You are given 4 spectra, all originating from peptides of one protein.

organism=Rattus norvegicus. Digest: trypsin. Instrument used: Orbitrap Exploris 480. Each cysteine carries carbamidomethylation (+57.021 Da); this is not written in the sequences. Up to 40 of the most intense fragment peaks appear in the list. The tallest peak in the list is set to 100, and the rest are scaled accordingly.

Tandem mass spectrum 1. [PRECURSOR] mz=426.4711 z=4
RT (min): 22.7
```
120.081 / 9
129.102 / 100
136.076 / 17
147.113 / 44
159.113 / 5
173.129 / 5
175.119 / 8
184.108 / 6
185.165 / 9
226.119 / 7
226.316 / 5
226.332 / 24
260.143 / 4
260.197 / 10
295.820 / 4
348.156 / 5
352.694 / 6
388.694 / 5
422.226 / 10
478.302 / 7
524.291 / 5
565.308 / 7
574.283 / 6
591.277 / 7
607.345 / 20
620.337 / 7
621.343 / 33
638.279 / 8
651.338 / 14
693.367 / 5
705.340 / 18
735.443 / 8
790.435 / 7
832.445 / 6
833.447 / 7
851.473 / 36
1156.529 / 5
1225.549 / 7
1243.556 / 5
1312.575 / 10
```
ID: HRGAPADAHGEGSSLLK
Chance of being right: 99%
Peak annotations: 147.113: y1; 260.197: y2; 790.435: y8; 422.226: b4; 260.143: b5++; 705.340: b7; 388.694: b8++; 1156.529: b12; 1243.556: b13; 129.102: y1-H2O; 1225.549: b13-H2O; 1312.575: b14-H2O; 226.119: internal-GAP

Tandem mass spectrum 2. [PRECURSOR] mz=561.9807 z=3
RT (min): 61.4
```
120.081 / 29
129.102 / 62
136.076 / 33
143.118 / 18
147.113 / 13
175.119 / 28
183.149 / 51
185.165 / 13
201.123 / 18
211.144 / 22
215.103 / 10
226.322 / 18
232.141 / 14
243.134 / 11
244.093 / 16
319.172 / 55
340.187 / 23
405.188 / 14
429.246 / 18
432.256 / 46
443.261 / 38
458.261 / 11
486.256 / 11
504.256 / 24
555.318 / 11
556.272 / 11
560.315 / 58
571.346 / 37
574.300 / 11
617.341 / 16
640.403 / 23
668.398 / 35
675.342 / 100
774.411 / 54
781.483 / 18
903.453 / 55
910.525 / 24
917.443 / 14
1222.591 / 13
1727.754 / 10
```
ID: LKESLPIEVDQLSGR
Chance of being right: 98%
Peak annotations: 175.119: y1; 232.141: y2; 319.172: y3; 432.256: y4; 560.315: y5; 675.342: y6; 774.411: y7; 903.453: y8; 458.261: b4; 571.346: b5; 668.398: b6; 781.483: b7; 910.525: b8; 640.403: a6; 183.149: internal-LP-CO; 201.123: internal-SL; 211.144: internal-LP; 215.103: internal-VD; 243.134: internal-IE; 244.093: internal-DQ; 340.187: internal-PIE

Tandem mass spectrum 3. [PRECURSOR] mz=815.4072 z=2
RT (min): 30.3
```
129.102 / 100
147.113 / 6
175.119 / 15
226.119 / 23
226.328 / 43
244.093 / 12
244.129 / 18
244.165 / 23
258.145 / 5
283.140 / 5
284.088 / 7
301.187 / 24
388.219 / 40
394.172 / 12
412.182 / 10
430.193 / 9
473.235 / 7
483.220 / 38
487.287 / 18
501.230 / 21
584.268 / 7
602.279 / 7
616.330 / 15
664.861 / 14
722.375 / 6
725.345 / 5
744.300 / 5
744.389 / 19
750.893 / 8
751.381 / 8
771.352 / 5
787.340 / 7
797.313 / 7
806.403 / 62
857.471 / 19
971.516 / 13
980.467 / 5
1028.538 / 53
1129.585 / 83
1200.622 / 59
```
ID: EGDKATGNLQEVSGPK
Chance of being right: 99%
Peak annotations: 147.113: y1; 244.165: y2; 301.187: y3; 388.219: y4; 487.287: y5; 616.330: y6; 744.389: y7; 857.471: y8; 971.516: y9; 1028.538: y10; 1129.585: y11; 1200.622: y12; 664.861: y13++; 722.375: y14++; 750.893: y15++; 430.193: b4; 501.230: b5; 602.279: b6; 129.102: y1-H2O; 284.088: b3-H2O; 412.182: b4-H2O; 483.220: b5-H2O; 584.268: b6-H2O; 473.235: a5; 806.403: p-H2O++; 244.129: internal-DK

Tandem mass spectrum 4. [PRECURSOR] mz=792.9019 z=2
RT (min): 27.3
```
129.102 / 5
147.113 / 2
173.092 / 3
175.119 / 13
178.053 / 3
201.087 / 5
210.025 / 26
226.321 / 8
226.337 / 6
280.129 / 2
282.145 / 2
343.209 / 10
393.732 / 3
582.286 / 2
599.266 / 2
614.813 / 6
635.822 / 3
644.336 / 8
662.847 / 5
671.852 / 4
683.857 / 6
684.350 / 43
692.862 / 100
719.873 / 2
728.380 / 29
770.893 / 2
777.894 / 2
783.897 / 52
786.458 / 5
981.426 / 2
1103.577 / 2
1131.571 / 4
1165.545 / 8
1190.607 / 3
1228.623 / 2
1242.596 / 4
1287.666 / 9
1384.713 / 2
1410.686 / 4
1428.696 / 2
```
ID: EAPPSSTESSIRPAR
Chance of being right: 99%
Peak annotations: 175.119: y1; 343.209: y3; 786.458: y7; 393.732: y7++; 1103.577: y10; 1190.607: y11; 1287.666: y12; 644.336: y12++; 1384.713: y13; 692.862: y13++; 728.380: y14++; 201.087: b2; 1242.596: b12; 1410.686: b14; 635.822: y12-NH3++; 683.857: y13-H2O++; 684.350: y13-NH3++; 719.873: y14-NH3++; 280.129: b3-H2O; 173.092: a2; 783.897: p-H2O++; 282.145: internal-PPS; 599.266: internal-PPSSTE

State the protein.
Oxidation resistance protein 1 (Oxr1, Q4V8B0).

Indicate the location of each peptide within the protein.
EAPPSSTESSIRPAR (177-191), LKESLPIEVDQLSGR (275-289), EGDKATGNLQEVSGPK (416-431), HRGAPADAHGEGSSLLK (524-540).

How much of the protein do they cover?
Of the 839 residues in the protein, the peptides cover 63, or 8%.